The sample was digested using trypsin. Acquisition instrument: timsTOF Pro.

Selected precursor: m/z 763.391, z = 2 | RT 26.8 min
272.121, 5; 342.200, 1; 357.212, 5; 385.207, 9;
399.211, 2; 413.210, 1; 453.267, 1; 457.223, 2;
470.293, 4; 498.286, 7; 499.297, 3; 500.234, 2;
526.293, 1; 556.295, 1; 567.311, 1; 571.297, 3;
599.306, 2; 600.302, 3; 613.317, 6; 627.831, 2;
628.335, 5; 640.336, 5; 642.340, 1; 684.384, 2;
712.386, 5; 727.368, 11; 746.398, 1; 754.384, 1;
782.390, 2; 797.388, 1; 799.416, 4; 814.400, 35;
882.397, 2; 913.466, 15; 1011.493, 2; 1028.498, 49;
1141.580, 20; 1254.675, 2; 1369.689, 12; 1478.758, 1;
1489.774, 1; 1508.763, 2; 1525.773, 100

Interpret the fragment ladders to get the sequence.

A neutral mass of 1524.767 Da follows from the precursor at m/z 763.391 with charge 2+.

y ions in order from the C-terminus, measured from water plus a proton (19.018):
y ion 413.210: +394.192 = an open gap
y ion 526.293: +113.083 = L/I
y ion 640.336: +114.043 = a gap consistent with N, or G + G
y ion 727.368: +87.032 = S
y ion 814.400: +87.032 = S
y ion 913.466: +99.066 = V
y ion 1028.498: +115.032 = D
y ion 1141.580: +113.082 = L/I
y ion 1254.675: +113.095 = L/I
y ion 1369.689: +115.014 = D
Step from the final y ion to the whole peptide (MH+): 156.09 = possibly R, or G + V

b-ion series, N-terminus onward, starting at 1.007 (a proton):
b ion 272.121: +271.114 = possibly D + R
b ion 385.207: +113.086 = L/I
b ion 498.286: +113.079 = L/I
b ion 613.317: +115.031 = D
b ion 712.386: +99.069 = V
b ion 799.416: +87.030 = S

The steps fix [156.09]DLLDVSS[114.043]L[394.192], where a mass stands for residues that they leave open. Leu and Ile weigh the same, so both are written L.

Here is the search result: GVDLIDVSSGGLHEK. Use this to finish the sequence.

156.09: GV, 156.090 by calculation
114.043: GG, 114.043 by calculation
394.192: HEK, 394.196 by calculation
Peptide mass: 1524.778 Da (calculated).

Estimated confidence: near certain
Peaks accounted for:
p	1525.773
y10	1028.498
y8	814.400
y11	1141.580
y9	913.466
y13	1369.689
y7	727.368
b4	385.207
b5	498.286
b6	613.317
b3	272.121
b7	712.386
y6	640.336
a4	357.212
b8	799.416
a5	470.293
y11²⁺	571.297
int. DLID	457.223
y12	1254.675
y12²⁺	627.831
a7	684.384
y3	413.210
int. DLI	342.200
p-H2O²⁺	754.384
y4	526.293
y8-NH3	797.388